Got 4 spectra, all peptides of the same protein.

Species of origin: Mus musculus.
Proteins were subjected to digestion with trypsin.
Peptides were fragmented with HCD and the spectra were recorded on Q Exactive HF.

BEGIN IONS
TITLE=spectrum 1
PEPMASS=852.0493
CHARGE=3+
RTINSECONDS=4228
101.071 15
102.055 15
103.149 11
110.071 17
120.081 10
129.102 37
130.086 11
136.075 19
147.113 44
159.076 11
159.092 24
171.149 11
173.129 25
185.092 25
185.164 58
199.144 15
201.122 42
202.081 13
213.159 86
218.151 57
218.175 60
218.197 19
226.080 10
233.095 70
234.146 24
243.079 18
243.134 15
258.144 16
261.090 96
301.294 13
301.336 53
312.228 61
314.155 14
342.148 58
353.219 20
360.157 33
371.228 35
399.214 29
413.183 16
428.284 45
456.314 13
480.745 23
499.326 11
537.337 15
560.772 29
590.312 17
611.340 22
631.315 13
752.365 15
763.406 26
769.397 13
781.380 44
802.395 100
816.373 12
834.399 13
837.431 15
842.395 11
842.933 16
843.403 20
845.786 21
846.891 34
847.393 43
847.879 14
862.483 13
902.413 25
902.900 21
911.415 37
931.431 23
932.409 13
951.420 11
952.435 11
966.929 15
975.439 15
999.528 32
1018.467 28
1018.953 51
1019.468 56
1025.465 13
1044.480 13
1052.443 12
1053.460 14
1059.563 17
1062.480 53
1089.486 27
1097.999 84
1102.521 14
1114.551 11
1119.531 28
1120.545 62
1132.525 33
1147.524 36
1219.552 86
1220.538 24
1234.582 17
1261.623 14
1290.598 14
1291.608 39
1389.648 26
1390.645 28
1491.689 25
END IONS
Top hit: EMVASSQEMGQDFDHVTMLRDK 99%
Fragment assignments: 261.090 b2, 1097.999 y19^2+, 233.095 a2, 342.148 b3-18, 1062.480 y18^2+, 1018.953 y17^2+, 147.113 y1, 781.380 y13^2+, 847.393 y14^2+ 13C, 911.415 y15^2+, 129.102 y1-18, 1147.524 y20^2+, 846.891 y14^2+, 360.157 b3, 999.528 y8, 1089.486 y19-17^2+, 763.406 y6, 902.413 y15-18^2+, 902.900 y15-17^2+, 243.079 b2-18, 110.071 immonium H, 258.144 int. VAS, 413.183 b4-18, 101.071 immonium Q, 966.929 y16-17^2+, 975.439 y16^2+, 102.055 a1, 1261.623 y10, 1053.460 y18-18^2+, 631.315 y10^2+, 862.483 y7, 1114.551 y9, 130.086 y1-17, 120.081 immonium F

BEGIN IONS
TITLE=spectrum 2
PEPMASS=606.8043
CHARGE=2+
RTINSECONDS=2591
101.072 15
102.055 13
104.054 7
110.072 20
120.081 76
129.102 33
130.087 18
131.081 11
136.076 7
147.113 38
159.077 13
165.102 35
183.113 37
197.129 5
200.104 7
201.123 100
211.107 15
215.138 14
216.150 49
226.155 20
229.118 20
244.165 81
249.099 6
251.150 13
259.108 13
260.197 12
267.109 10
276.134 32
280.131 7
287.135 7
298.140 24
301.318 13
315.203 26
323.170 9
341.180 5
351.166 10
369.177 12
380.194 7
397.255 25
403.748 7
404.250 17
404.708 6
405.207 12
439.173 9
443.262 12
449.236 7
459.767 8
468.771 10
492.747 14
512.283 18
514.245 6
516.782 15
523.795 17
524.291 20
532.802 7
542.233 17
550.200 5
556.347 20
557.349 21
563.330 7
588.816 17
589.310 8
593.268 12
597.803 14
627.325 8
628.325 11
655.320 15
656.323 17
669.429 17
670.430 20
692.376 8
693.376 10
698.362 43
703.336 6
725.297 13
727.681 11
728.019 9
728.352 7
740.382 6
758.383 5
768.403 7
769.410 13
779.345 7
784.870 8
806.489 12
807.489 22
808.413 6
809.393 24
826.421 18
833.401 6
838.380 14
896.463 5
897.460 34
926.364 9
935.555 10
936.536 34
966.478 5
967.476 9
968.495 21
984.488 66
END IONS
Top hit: EVSAQWDHLK 99%
Fragment assignments: 201.123 a2, 984.488 y8, 698.362 y5, 147.113 y1, 897.460 y7, 129.102 y1-18, 397.255 y3, 809.393 y6-17, 298.140 b3-18, 229.118 b2, 110.072 immonium H, 512.283 y4, 130.087 y1-17, 826.421 y6, 101.072 immonium Q, 211.107 b2-18, 597.803 precursor-18^2+, 492.747 y8^2+, 102.055 a1, 260.197 y2, 369.177 b4-18, 439.173 int. WDH, 449.236 y7^2+, 287.135 int. SAQ, 808.413 y6-18, 404.708 y6-18^2+, 966.478 y8-18

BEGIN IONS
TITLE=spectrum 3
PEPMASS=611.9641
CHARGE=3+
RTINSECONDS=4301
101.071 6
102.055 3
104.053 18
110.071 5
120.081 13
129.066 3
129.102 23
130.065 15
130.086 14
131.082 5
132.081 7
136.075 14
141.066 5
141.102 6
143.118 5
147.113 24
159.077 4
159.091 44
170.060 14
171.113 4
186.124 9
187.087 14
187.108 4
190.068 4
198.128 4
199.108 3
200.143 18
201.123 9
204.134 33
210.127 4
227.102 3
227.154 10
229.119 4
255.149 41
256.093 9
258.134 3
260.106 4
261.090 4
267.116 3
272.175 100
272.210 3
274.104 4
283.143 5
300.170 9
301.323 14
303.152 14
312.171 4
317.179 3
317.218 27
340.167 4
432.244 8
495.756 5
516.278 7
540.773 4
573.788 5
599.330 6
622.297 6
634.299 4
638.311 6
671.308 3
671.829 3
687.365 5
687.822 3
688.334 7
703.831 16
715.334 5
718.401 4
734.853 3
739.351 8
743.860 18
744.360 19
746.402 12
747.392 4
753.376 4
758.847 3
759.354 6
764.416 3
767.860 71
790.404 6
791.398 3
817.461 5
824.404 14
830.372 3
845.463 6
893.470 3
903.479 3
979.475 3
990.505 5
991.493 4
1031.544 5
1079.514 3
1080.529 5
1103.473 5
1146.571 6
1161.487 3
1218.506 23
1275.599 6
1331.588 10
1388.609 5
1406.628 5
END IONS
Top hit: WIGAMEDQLRSDDLGK 99%
Fragment assignments: 272.175 a2, 767.860 y14^2+, 159.091 immonium W, 204.134 y2, 317.218 y3, 147.113 y1, 129.102 y1-18, 104.053 immonium M, 703.831 y12^2+, 130.086 y1-17, 824.404 y15^2+, 186.124 y2-18, 300.170 b2, 201.123 int. DL-28, 432.244 y4, 739.351 y13^2+, 516.278 y9^2+, 101.071 immonium Q, 1146.571 y10, 790.404 y7, 759.354 y14-17^2+, 638.311 y11^2+, 143.118 int. IG-28, 1031.544 y9, 573.788 y10^2+, 171.113 int. IG, 187.108 y2-17, 634.299 y6, 229.119 int. DL, 261.090 int. ME, 260.106 int. GAM, 129.066 int. GA, 102.055 immonium E, 903.479 y8

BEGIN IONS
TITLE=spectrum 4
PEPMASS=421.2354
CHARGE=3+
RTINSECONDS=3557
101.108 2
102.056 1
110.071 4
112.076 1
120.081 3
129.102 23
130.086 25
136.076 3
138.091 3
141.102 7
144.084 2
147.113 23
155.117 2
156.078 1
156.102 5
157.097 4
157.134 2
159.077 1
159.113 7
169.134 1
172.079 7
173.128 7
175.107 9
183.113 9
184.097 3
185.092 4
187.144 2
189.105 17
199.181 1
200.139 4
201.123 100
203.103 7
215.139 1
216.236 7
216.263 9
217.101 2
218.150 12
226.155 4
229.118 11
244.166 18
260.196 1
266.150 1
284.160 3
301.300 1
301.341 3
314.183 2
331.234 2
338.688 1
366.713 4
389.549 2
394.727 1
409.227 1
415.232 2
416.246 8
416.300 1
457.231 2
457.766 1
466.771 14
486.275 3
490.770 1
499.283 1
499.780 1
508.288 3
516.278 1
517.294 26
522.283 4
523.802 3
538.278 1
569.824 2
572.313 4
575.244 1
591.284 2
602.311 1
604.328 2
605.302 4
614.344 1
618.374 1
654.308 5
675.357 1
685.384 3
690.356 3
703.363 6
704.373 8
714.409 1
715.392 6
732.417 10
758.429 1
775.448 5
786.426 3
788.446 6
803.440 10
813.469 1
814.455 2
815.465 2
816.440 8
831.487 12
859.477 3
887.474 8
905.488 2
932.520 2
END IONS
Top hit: DLTTVNRMLAK 99%
Fragment assignments: 201.123 a2, 517.294 y9^2+, 130.086 y1-17, 129.102 y1-18, 147.113 y1, 466.771 y8^2+, 831.487 y7, 218.150 y2, 229.118 b2, 732.417 y6, 175.107 int. TT-28, 416.246 y7^2+, 203.103 int. TT, 715.392 y6-17, 185.092 int. TT-18, 366.713 y6^2+, 200.139 y2-18, 508.288 y9-18^2+, 187.144 int. LT-28, 331.234 y3, 457.231 b8-18^2+, 101.108 immonium K, 814.455 y7-17, 415.232 precursor-18^3+, 618.374 y5, 215.139 int. LT, 457.766 y8-18^2+

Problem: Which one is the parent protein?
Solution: Spectrin beta chain, erythrocytic (Sptb, P15508).